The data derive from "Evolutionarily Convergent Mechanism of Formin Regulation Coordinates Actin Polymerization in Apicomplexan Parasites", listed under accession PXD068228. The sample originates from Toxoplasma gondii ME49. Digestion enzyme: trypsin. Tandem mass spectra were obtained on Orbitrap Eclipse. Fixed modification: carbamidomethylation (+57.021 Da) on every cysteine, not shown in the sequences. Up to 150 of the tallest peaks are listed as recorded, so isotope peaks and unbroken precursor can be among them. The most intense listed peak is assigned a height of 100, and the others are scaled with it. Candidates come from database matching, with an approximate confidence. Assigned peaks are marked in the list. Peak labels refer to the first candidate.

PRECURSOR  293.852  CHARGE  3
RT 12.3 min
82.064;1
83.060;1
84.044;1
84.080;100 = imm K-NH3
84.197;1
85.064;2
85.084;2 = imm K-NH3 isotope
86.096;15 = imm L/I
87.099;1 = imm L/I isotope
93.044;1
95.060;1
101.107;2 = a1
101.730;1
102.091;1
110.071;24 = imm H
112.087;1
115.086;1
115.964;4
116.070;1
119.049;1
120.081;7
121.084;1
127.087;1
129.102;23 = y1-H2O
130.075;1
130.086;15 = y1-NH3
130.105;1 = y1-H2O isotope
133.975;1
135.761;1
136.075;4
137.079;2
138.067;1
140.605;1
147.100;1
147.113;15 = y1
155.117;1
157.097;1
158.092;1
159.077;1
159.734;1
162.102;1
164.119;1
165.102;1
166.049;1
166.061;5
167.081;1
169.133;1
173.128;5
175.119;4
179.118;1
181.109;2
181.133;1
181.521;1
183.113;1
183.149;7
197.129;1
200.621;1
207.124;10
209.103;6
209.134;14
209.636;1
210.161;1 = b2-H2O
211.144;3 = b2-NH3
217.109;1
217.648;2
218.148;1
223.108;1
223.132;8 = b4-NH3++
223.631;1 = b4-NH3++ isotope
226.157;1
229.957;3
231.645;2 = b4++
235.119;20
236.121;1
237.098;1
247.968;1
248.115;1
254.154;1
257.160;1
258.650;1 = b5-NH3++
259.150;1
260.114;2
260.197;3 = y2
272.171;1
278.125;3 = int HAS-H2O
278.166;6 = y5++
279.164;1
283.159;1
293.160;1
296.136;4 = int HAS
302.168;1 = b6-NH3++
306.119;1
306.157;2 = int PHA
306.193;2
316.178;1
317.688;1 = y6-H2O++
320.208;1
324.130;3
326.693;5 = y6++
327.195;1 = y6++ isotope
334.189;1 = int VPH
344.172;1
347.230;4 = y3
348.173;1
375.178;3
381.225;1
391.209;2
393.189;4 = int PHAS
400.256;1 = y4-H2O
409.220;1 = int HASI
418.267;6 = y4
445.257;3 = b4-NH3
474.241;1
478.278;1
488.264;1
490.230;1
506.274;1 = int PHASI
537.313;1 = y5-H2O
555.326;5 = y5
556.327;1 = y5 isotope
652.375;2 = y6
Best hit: KVPHASIK - high
Mods: none; Formula: C40H70N12O10; Calculated monoisotopic mass: 878.5338 Da; Protein: Splicing factor 3b, subunit 3, putative (TGME49_230960, A0A125YIG4); Position in protein: 937-944; Order taken from the database: K1-V2